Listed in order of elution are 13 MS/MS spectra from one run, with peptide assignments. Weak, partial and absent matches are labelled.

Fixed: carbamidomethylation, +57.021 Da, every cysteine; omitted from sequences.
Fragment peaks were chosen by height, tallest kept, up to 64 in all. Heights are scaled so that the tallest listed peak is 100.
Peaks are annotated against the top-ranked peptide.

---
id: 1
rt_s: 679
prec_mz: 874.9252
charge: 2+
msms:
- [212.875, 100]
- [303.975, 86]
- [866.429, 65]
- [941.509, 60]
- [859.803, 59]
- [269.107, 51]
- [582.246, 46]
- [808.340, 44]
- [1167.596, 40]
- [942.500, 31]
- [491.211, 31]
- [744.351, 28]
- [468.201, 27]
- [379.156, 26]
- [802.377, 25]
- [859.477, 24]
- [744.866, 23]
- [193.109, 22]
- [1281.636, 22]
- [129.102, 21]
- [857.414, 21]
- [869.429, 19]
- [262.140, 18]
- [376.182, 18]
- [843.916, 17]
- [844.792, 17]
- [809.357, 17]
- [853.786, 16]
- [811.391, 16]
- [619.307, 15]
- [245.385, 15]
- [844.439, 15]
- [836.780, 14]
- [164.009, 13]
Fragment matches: y2+ (262.140) | y3+ (376.182) | y4+ (491.211) | y5+ (619.307) | y7+ (844.439) | y8+ (941.509) | y10+ (1167.596) | y11+ (1281.636) | b2+ (269.107) | b4+ (468.201) | b5+ (582.246) | b7+ (808.340) | b13++ (744.351) | y1-H2O+ (129.102) | b3-H2O+ (379.156)
Call: HMQANPEPPKKN[Deamidated]NDK
Probability correct: 0.85
Other contenders: HMQANPEPPKKNN[Deamidated]DK (prob. 0.15)
The fragments leave the site open.
Mass error: +2.7 ppm
Explained intensity: 44%
Protein's organism: Homo sapiens
Precursor neutral mass: 1747.836 Da

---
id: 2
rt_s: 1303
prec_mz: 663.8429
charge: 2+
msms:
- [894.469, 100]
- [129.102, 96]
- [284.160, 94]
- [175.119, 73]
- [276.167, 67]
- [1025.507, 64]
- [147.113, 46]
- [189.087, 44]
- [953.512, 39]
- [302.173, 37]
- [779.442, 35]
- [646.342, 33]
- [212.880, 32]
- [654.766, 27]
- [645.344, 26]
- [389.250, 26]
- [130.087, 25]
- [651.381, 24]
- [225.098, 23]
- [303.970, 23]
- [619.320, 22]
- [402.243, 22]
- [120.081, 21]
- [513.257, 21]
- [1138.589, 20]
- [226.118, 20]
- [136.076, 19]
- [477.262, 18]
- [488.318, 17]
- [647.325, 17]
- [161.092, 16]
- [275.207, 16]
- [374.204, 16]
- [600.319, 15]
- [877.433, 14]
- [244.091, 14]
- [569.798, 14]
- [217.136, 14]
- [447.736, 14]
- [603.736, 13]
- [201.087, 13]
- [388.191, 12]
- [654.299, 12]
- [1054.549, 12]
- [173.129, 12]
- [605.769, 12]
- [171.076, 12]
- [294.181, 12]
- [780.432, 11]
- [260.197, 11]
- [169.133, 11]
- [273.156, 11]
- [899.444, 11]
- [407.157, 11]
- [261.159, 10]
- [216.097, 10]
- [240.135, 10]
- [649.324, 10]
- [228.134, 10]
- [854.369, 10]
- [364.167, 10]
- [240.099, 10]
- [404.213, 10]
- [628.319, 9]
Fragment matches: y1+ (147.113) | y2+ (275.207) | y3+ (389.250) | y4+ (488.318) | y5+ (651.381) | y6+ (779.442) | y7+ (894.469) | y7++ (447.736) | y8+ (1025.507) | y8++ (513.257) | y9+ (1138.589) | y9++ (569.798) | b2+ (189.087) | b3+ (302.173) | y1-H2O+ (129.102) | y1-NH3+ (130.087) | y7-NH3+ (877.433) | b2-H2O+ (171.076) | b3-H2O+ (284.160) | a2+ (161.092) | internal-N[Deamidated]Q-CO (216.097) | internal-N[Deamidated]Q (244.091) | internal-N[Deamidated]QY (407.157) | imm(Y) (136.076)
Call: TSLMN[Deamidated]QYVNKK
Probability correct: 0.90
Other contenders: TSLMNQ[Deamidated]YVNKK (prob. 0.05)
The fragments leave the site open.
Mass error: +4.8 ppm
Explained intensity: 51%
Protein's organism: Homo sapiens
Precursor neutral mass: 1325.671 Da

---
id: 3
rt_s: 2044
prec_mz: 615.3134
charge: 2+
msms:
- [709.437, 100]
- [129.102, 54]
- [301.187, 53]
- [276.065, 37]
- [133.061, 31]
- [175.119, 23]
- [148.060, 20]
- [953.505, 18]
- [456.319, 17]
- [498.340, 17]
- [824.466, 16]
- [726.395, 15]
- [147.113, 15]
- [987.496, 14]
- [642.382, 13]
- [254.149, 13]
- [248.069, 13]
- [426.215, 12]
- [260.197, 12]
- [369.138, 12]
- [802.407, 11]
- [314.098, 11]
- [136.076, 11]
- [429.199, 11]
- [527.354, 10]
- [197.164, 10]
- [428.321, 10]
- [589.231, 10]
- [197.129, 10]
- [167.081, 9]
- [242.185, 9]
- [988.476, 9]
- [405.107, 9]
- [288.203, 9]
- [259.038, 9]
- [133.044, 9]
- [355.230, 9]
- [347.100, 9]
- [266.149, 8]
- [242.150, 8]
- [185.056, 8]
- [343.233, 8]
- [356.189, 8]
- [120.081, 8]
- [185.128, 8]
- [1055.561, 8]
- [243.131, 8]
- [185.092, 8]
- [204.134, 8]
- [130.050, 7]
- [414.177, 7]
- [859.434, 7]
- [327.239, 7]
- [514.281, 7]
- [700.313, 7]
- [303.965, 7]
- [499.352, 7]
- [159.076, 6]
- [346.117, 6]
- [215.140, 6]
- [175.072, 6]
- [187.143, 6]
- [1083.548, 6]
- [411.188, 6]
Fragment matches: y1+ (130.050) | y2+ (243.131) | b2+ (242.185) | b3+ (343.233) | b4+ (456.319) | b5+ (527.354) | b6+ (642.382) | b7+ (802.407) | b8+ (859.434) | b9+ (987.496) | y4-NH3+ (411.188) | b10-NH3+ (1083.548) | a4+ (428.321) | imm(C(cam)) (133.044)
Call: KITIADCGQLE[Dehydrated]
Probability correct: 0.35
Other contenders: n/a
Precursor neutral mass: 1228.612 Da

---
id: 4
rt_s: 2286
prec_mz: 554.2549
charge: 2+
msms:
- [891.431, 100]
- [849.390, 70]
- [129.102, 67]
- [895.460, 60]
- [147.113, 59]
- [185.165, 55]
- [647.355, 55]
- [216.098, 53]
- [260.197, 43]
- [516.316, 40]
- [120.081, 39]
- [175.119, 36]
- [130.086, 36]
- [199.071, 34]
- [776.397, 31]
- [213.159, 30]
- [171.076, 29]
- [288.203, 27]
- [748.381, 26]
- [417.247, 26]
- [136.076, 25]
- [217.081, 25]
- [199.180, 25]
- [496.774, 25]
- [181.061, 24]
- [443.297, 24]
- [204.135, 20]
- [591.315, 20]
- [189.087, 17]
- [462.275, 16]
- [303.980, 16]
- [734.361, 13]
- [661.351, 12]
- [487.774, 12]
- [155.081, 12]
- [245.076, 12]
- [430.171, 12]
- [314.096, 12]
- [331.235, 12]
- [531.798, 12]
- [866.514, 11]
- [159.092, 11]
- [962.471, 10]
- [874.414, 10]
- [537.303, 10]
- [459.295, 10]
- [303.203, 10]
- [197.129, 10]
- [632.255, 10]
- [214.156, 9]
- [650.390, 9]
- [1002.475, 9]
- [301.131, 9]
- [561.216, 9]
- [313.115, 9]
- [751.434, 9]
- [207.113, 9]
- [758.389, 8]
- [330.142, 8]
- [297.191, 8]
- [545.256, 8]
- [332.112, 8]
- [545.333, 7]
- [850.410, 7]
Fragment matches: y1+ (175.119) | y2+ (288.203) | y3+ (417.247) | y4+ (516.316) | y5+ (647.355) | y6+ (776.397) | y7+ (891.431) | b2+ (217.081) | b3+ (332.112) | y6-H2O+ (758.389) | b2-H2O+ (199.071) | b3-H2O+ (314.096) | a2+ (189.087)
Call: N[Deamidated]TDEMVELR
Probability correct: 0.98
Other contenders: n/a
Mass error: +3.5 ppm
Explained intensity: 28%
Protein's organism: Homo sapiens
Precursor neutral mass: 1106.495 Da

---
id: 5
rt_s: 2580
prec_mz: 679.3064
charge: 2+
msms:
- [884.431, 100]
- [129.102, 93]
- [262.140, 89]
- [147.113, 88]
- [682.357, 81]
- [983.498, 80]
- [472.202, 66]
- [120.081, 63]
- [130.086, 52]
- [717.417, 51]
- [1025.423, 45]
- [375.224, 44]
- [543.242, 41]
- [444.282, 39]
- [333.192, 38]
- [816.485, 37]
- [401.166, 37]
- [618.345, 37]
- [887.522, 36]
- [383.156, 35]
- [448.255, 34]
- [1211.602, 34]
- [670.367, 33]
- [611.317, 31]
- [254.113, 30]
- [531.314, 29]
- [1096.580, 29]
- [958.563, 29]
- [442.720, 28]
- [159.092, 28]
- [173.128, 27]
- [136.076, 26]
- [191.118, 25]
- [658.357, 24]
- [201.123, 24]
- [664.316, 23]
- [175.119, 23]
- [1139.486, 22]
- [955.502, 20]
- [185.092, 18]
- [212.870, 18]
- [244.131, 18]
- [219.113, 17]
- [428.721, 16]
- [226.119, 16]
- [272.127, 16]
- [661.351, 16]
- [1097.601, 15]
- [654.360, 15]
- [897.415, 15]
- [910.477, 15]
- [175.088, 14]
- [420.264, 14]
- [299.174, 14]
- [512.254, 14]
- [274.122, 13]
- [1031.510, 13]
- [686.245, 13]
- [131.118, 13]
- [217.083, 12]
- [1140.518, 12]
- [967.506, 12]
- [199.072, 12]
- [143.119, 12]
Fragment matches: y1+ (147.113) | y2+ (333.192) | y9+ (1139.486) | b2+ (219.113) | b6+ (686.245) | b9+ (1025.423) | y1-H2O+ (129.102) | y1-NH3+ (130.086) | y5-H2O+ (654.360) | a2+ (191.118) | imm(F) (120.081) | imm(W) (159.092)
Call: FASENDLPEWK plus a sodium ion in place of a proton (+21.982 Da), site not determined
Probability correct: 0.40
Other contenders: n/a
Precursor neutral mass: 1356.598 Da

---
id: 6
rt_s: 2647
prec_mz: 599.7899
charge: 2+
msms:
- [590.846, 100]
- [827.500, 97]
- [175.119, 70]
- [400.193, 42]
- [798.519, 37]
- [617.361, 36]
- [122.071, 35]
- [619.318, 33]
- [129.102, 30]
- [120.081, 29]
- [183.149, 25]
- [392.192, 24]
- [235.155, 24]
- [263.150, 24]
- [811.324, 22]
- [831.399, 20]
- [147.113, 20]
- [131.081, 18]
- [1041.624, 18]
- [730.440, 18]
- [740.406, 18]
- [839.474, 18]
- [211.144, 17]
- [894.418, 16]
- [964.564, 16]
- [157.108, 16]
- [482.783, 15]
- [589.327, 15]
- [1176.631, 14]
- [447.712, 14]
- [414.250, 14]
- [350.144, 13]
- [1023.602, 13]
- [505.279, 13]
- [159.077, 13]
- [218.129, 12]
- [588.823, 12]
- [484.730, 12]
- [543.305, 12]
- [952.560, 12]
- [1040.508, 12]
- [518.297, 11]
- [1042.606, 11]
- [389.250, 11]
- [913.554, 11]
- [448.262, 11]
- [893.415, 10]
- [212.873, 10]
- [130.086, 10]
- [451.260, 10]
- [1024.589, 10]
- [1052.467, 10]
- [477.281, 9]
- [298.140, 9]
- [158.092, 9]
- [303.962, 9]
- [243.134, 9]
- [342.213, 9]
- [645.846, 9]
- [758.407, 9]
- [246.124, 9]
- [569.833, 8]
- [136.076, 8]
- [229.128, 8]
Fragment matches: no ion series assigned
Call: no confident match
Precursor neutral mass: 1197.565 Da

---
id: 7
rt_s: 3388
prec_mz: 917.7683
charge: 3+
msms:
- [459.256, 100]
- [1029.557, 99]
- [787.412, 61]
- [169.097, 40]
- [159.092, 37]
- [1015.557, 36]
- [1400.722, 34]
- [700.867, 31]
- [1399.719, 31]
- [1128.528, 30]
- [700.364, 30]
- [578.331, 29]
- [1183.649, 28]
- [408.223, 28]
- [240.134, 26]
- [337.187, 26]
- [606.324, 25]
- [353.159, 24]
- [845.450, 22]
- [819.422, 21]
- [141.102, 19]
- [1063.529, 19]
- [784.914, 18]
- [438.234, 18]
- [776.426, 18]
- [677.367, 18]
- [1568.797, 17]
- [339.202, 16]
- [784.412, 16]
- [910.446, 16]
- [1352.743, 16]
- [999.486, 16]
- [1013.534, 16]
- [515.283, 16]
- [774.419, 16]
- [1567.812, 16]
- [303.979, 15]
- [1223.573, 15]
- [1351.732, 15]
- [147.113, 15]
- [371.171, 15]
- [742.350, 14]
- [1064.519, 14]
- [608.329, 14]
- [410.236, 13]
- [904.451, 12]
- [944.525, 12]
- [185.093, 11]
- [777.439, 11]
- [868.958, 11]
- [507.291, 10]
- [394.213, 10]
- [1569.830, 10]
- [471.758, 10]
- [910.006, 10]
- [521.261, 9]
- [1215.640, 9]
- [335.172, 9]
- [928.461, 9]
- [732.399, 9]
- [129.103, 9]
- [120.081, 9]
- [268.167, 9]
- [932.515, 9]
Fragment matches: y1+ (147.113) | y7+ (787.412) | y7++ (394.213) | y9+ (1063.529) | y10+ (1223.573) | b6+ (742.350) | b8+ (928.461) | b9+ (999.486) | b10+ (1128.528) | y1-H2O+ (129.103) | b8-H2O+ (910.446) | imm(F) (120.081)
Call: AYHEQLSVAEITN[Deamidated]ACFEPANQMVK
Probability correct: 0.65
Other contenders: AYHEQLSVAEITNACFEPANQMVK at M+1 (prob. 0.20)
A deamidated peptide is hard to tell from a heavier isotope of the unmodified one.
Precursor neutral mass: 2750.283 Da

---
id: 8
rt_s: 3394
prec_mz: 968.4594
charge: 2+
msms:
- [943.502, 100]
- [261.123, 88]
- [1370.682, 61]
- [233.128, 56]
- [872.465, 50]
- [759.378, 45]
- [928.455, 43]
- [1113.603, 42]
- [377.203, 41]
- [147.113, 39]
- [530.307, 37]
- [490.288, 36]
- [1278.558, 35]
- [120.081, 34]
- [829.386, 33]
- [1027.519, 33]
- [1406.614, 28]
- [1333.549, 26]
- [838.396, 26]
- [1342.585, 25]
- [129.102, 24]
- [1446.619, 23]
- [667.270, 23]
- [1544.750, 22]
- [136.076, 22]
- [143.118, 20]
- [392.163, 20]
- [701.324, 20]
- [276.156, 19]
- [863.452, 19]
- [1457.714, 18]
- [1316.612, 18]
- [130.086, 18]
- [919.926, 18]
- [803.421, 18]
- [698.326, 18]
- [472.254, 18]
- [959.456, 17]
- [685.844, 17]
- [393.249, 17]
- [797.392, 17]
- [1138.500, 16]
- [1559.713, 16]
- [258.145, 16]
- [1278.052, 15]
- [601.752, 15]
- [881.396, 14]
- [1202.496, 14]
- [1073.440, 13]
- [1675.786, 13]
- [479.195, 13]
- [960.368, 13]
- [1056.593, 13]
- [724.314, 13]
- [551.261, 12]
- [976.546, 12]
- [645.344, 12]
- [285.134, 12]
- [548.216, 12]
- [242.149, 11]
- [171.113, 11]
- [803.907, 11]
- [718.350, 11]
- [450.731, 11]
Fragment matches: y1+ (147.113) | y2+ (276.156) | y3+ (377.203) | y4+ (490.288) | y7+ (863.452) | y8+ (976.546) | y9+ (1113.603) | y11+ (1370.682) | y11++ (685.844) | y12+ (1457.714) | y13+ (1544.750) | y14+ (1675.786) | y14++ (838.396) | y15++ (919.926) | b2+ (261.123) | b3+ (392.163) | b4+ (479.195) | b8+ (960.368) | b10+ (1202.496) | b10++ (601.752) | b11+ (1333.549) | b11++ (667.270) | b12+ (1446.619) | b13+ (1559.713) | y1-H2O+ (129.102) | y1-NH3+ (130.086) | y2-H2O+ (258.145) | y14-H2O++ (829.386) | b5-H2O+ (548.216) | a2+ (233.128) | prec-H2O++ (959.456) | imm(Y) (136.076)
Call: PYMSSPCHIEMILTEK
Probability correct: 0.99
Other contenders: n/a
Mass error: +5.3 ppm
Explained intensity: 53%
Protein's organism: Homo sapiens
Precursor neutral mass: 1934.904 Da

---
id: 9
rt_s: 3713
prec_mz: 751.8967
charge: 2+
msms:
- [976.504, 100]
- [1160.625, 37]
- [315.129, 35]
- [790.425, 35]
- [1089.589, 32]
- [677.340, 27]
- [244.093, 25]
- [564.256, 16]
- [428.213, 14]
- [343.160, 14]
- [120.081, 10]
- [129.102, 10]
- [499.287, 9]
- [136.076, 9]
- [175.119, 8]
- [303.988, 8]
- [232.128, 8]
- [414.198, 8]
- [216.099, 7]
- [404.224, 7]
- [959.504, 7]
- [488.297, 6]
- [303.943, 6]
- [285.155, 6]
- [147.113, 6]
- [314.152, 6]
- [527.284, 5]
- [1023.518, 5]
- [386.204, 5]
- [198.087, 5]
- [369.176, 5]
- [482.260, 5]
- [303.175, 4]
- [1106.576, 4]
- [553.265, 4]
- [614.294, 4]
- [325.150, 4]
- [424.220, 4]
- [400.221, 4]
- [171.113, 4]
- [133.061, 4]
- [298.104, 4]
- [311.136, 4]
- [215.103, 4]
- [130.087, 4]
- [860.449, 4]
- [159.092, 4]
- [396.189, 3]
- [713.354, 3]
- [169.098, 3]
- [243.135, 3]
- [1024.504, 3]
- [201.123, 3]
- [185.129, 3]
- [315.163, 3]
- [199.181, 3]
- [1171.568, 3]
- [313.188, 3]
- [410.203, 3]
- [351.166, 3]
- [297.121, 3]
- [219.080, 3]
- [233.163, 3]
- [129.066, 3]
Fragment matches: y1+ (175.119) | y3+ (303.175) | y4+ (404.224) | y5+ (564.256) | y6+ (677.340) | y7+ (790.425) | y8+ (976.504) | y9+ (1089.589) | y10+ (1160.625) | b2+ (215.103) | b3+ (343.160) | b4+ (414.198) | b5+ (527.284) | b3-H2O+ (325.150) | b4-H2O+ (396.189) | a3+ (315.163) | a4+ (386.204) | a5+ (499.287) | internal-GA (129.066) | internal-AI (185.129) | internal-N[Deamidated]Q-CO (216.099) | internal-N[Deamidated]Q (244.093) | internal-QAI (313.188) | internal-N[Deamidated]QA (315.129) | internal-N[Deamidated]QAI (428.213) | imm(W) (159.092)
Call: VN[Deamidated]QAIWLLCTGAR
Probability correct: 0.98
Other contenders: n/a
Mass error: +5.1 ppm
Explained intensity: 70%
Protein's organism: Homo sapiens
Precursor neutral mass: 1501.779 Da

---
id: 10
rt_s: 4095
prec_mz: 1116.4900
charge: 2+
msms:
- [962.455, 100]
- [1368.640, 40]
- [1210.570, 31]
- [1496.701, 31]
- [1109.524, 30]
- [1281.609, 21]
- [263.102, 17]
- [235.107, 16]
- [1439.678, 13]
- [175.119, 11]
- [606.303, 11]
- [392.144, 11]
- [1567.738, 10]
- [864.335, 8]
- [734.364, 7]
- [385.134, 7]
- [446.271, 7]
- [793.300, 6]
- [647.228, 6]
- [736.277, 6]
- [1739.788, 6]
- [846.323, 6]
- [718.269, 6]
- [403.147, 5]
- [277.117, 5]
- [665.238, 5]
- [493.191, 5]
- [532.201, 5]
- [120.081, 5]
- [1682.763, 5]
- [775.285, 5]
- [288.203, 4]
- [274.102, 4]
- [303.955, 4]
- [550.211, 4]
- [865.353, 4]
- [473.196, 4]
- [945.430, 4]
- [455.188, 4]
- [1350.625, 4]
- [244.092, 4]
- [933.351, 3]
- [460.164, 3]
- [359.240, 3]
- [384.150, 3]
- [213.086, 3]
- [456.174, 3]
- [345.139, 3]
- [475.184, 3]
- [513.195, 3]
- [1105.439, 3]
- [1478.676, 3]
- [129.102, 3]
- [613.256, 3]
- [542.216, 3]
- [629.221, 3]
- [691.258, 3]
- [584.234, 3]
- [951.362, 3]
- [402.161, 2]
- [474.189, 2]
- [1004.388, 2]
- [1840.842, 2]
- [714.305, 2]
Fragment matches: y1+ (175.119) | y2+ (288.203) | y3+ (359.240) | y4+ (446.271) | y5+ (606.303) | y6+ (734.364) | y8+ (962.455) | y9+ (1109.524) | y10+ (1210.570) | y11+ (1281.609) | y12+ (1368.640) | y13+ (1439.678) | y14+ (1496.701) | y15+ (1567.738) | y16+ (1682.763) | y17+ (1739.788) | y18+ (1840.842) | b2+ (263.102) | b3+ (392.144) | b4+ (493.191) | b5+ (550.211) | b6+ (665.238) | b7+ (736.277) | b8+ (793.300) | b9+ (864.335) | b10+ (951.362) | y8-NH3+ (945.430) | y12-H2O+ (1350.625) | y14-H2O+ (1478.676) | b4-H2O+ (475.184) | b5-H2O+ (532.201) | b6-H2O+ (647.228) | b7-H2O+ (718.269) | b8-H2O+ (775.285) | b9-H2O+ (846.323) | b10-H2O+ (933.351) | b11-H2O+ (1004.388) | b12-H2O+ (1105.439) | a2+ (235.107) | internal-GDA (244.092) | internal-TGD (274.102) | internal-FE (277.117) | internal-TGDA (345.139) | internal-ETGD (403.147) | imm(F) (120.081)
Call: DFETGDAGASATFPMQCSALR
Probability correct: 0.99
Other contenders: n/a
Mass error: +1.4 ppm
Explained intensity: 89%
Precursor neutral mass: 2230.965 Da

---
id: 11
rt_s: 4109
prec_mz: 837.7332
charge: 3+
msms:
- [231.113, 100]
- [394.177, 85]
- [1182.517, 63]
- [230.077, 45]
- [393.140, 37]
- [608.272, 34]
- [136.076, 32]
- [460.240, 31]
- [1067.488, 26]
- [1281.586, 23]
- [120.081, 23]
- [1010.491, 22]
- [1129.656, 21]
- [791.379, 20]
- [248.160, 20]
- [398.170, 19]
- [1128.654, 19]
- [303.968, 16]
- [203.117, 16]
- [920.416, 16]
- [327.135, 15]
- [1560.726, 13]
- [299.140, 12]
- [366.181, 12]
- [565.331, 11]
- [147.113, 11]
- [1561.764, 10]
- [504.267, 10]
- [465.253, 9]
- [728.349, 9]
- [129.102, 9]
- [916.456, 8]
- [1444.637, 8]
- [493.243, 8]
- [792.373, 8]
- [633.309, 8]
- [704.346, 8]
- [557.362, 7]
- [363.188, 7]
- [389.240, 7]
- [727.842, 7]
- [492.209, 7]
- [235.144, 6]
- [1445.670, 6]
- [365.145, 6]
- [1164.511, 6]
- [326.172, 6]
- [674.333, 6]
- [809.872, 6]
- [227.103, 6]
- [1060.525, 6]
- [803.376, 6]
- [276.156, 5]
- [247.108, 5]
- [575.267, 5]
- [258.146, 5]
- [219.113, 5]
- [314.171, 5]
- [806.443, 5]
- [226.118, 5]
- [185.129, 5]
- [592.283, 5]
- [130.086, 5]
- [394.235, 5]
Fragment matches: y1+ (147.113) | y2+ (248.160) | y3+ (363.188) | y4+ (460.240) | y5+ (575.267) | y6+ (674.333) | y7+ (803.376) | y8+ (916.456) | y18++ (1010.491) | b2+ (230.077) | b3+ (393.140) | b4+ (492.209) | y1-H2O+ (129.102) | y1-NH3+ (130.086) | a3+ (365.145) | internal-VSA (258.146) | internal-VPE (326.172) | imm(Y) (136.076)
Call: DNYVPEVSALDQEIIEVDPDTK with a sodium ion in place of a proton (+21.982 Da) (unlocalised)
Probability correct: 0.90
Other contenders: n/a
Protein's organism: Homo sapiens
Precursor neutral mass: 2510.178 Da

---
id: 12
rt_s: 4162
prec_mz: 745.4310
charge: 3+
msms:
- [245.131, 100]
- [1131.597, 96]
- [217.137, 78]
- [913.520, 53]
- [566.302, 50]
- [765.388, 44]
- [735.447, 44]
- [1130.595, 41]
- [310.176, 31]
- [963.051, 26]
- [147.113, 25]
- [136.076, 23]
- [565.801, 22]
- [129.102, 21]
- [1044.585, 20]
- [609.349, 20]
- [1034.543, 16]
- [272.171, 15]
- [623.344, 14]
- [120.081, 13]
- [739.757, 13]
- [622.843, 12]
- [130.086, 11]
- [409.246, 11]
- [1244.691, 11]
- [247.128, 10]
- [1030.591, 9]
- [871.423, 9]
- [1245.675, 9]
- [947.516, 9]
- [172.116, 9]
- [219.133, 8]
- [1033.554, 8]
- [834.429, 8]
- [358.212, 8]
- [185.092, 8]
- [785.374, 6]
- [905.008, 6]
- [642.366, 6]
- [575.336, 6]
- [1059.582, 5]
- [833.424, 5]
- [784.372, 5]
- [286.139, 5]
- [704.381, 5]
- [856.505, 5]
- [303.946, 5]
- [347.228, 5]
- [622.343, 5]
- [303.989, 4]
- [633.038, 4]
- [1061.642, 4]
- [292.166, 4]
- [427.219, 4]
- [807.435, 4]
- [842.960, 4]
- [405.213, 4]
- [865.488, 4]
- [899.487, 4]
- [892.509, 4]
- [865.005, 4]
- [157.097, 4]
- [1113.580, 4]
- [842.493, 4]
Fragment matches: y1+ (147.113) | y2+ (310.176) | y3+ (409.246) | b7+ (765.388) | b16++ (913.520) | b17++ (963.051) | b18++ (1044.585) | y1-H2O+ (129.102) | y1-NH3+ (130.086) | y2-H2O+ (292.166) | b16-NH3++ (905.008) | prec-NH3+++ (739.757) | imm(Y) (136.076)
Call: PPTRPTDKPLRLPLQDVYK
Probability correct: 0.90
Other contenders: n/a
Mass error: +5.8 ppm
Explained intensity: 28%
Precursor neutral mass: 2233.271 Da

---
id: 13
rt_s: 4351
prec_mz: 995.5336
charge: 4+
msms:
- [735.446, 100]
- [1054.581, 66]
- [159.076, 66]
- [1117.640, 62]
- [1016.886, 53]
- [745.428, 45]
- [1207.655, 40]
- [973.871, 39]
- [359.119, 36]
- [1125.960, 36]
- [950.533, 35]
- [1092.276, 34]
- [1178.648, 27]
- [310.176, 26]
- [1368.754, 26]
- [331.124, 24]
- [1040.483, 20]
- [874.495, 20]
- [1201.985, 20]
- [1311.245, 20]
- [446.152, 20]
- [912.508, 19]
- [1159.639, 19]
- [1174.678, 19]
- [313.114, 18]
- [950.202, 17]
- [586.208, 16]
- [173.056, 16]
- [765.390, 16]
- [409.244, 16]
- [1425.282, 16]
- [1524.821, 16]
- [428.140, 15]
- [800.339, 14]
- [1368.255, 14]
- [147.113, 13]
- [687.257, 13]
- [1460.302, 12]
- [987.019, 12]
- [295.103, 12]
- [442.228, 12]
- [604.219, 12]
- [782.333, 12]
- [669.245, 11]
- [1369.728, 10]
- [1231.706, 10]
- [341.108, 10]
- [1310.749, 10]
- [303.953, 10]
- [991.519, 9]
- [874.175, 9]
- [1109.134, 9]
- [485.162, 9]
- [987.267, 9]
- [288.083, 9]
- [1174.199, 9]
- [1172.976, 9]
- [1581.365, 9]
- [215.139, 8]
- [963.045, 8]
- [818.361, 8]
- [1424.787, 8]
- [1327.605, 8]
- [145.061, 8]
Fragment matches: y1+ (147.113) | y2+ (310.176) | y3+ (409.244) | y12++ (735.446) | y19++ (1117.640) | y19+++ (745.428) | y20++ (1174.199) | y22++ (1310.749) | y22+++ (874.175) | y23++ (1368.255) | y23+++ (912.508) | y24++ (1424.787) | y24+++ (950.202) | y25++ (1460.302) | y25+++ (973.871) | y26++ (1524.821) | y26+++ (1016.886) | y27++ (1581.365) | y27+++ (1054.581) | y28+++ (1092.276) | y29+++ (1125.960) | y30+++ (1159.639) | y31+++ (1178.648) | y32+++ (1207.655) | b2+ (173.056) | b3+ (288.083) | b4+ (359.119) | b5+ (446.152) | b7+ (604.219) | b9+ (818.361) | y19-NH3++ (1109.134) | b4-H2O+ (341.108) | b5-H2O+ (428.140) | b6-H2O+ (485.162) | b7-H2O+ (586.208) | b8-H2O+ (687.257) | b9-H2O+ (800.339) | a2+ (145.061) | a4+ (331.124) | internal-AS (159.076) | internal-TL (215.139) | internal-PTDK (442.228) | y24+++ isotope (950.533) | y22++ isotope (1311.245) | y23++ isotope (1368.754) | y24++ isotope (1425.282)
Call: DGN[Deamidated]ASGTTLLEALDCILPPTRPTDKPLRLPLQDVYK
Probability correct: 0.98
Other contenders: n/a
Mass error: +7.1 ppm
Explained intensity: 82%
Precursor neutral mass: 3978.105 Da

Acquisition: Material from Homo sapiens was analysed. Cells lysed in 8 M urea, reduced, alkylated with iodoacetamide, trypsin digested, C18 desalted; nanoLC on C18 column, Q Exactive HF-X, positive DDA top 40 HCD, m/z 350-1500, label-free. Recorded for this sample: run type: blank. Protease: trypsin. Frag. method: HCD.